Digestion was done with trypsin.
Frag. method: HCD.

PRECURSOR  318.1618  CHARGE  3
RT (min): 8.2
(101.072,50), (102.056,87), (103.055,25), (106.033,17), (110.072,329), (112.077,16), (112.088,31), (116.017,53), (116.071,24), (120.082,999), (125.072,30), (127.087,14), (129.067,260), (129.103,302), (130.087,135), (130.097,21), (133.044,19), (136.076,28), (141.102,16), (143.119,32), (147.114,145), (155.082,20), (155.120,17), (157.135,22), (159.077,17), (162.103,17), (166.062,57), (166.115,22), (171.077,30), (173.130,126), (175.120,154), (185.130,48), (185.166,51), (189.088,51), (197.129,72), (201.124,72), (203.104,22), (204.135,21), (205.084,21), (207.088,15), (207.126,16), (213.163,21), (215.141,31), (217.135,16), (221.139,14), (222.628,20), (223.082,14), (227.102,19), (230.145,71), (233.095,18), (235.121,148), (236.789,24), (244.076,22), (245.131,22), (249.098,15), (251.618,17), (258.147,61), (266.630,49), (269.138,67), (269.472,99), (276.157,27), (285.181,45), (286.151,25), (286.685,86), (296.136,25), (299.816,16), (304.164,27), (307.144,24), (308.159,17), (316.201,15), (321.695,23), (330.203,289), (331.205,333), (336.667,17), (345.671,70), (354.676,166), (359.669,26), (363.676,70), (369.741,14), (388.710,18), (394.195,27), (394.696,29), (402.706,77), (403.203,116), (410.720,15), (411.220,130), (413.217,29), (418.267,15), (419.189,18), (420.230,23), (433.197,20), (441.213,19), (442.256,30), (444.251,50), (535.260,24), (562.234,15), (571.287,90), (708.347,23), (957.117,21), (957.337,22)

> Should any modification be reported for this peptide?
Yes, the peptide is modified: deamidation on Q7.

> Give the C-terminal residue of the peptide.
Lysine, symbol K.

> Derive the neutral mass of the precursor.
951.464 Da, where the mass equals 3 times (m/z − 1.00728).

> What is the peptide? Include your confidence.
FPHSAHQ[Deamidated]K
Chance of being right: 0.99
Other candidates: none close

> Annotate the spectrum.
Imm-F (120.082); Imm-H (110.072); y1-H2O (129.103); y6++ (354.676); y1 (147.114); y1-NH3 (130.087); y7++ (403.203); y5 (571.287); y6-H2O++ (345.671); y7+++ (269.138); y2-H2O (258.147); y3 (413.217); y2 (276.157); y7-H2O++ (394.195); y5++ (286.151); HSA internal (296.136); y6+++ (236.789); y6 (708.347); b2 (245.131); HSAH internal (433.197); a2 (217.135)